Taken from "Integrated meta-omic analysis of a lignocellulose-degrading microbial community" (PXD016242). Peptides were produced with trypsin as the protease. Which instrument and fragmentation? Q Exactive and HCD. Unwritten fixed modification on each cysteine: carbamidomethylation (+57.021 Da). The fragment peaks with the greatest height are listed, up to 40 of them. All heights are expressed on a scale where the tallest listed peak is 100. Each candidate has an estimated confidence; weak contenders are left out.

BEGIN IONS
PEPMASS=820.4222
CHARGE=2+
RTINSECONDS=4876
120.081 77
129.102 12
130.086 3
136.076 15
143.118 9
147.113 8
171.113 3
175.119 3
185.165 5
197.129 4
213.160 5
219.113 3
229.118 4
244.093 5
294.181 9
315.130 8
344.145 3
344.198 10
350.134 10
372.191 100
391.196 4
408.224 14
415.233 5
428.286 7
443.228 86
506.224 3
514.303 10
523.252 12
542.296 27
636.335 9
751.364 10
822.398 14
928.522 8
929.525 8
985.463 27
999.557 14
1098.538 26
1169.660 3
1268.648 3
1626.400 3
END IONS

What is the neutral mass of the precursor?
1638.830 Da, calculated as (m/z − 1.00728) × 2.

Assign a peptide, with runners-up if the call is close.
[-17.0265]-QLFAVIYADLDNFK (99%)

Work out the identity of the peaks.
| m/z | ion |
|---|---|
| 372.191 | b3 |
| 443.228 | b4 |
| 120.081 | immonium F |
| 542.296 | b5 |
| 985.463 | y8 |
| 1098.538 | y9 |
| 136.076 | immonium Y |
| 822.398 | y7 |
| 408.224 | y3 |
| 523.252 | y4 |
| 129.102 | y1-H2O |
| 344.198 | a3 |
| 514.303 | a5 |
| 350.134 | internal YAD |
| 751.364 | y6 |
| 636.335 | y5 |
| 294.181 | y2 |
| 143.118 | internal AV-CO |
| 147.113 | y1 |
| 185.165 | internal VI-CO |
| 213.160 | internal VI |
| 415.233 | a4 |
| 197.129 | a2 |
| 391.196 | y3-NH3 |
| 229.118 | internal DL |
| 171.113 | internal AV |
| 130.086 | y1-NH3 |
| 506.224 | y4-NH3 |
| 344.145 | internal DLD |
| 1268.648 | y11 |
| 219.113 | internal FA |

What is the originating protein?
Stage 0 sporulation protein A homolog (Cthe_1805, A3DGE7, Acetivibrio thermocellus), residues 154 to 167.